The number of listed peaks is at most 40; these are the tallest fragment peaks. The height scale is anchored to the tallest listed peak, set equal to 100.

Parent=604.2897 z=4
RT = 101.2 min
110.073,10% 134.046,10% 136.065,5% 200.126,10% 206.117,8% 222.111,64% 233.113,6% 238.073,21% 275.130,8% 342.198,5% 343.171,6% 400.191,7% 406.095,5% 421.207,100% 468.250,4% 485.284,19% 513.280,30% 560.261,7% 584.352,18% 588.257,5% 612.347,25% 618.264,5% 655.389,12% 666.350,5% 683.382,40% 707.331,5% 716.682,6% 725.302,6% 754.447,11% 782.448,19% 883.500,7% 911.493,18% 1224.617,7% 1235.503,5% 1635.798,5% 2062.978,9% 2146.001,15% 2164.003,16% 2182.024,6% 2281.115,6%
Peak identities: 683.38 b7; 513.28 b5; 612.35 b6; 485.28 a5; 782.45 b8; 911.49 b9; 584.35 a6; 2164.00 b21-H2O; 655.39 a7; 134.05 y1; 110.07 imm H; 2062.98 b20-H2O; 1224.62 b12; 883.50 a9; 400.19 b4; 2182.02 b21; 2281.12 b22; 343.17 b3; 233.11 y2; 666.35 b7-NH3; 342.20 b7(2+); 1635.80 b15
Hits:
- RGEGLVAVEPTDHHHADGTTTVD 0.99
Modified residues: none
Precursor error: +1.6 ppm

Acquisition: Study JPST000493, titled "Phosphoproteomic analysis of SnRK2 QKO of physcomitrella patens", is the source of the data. Phosphopeptide analysis by LC-MS/MS on a TripleTOF 5600; identification with Mascot and label-free quantification with Skyline. The sample: organism: Physcomitrella patens. Protease used: trypsin. Source instrument: TripleTOF 5600.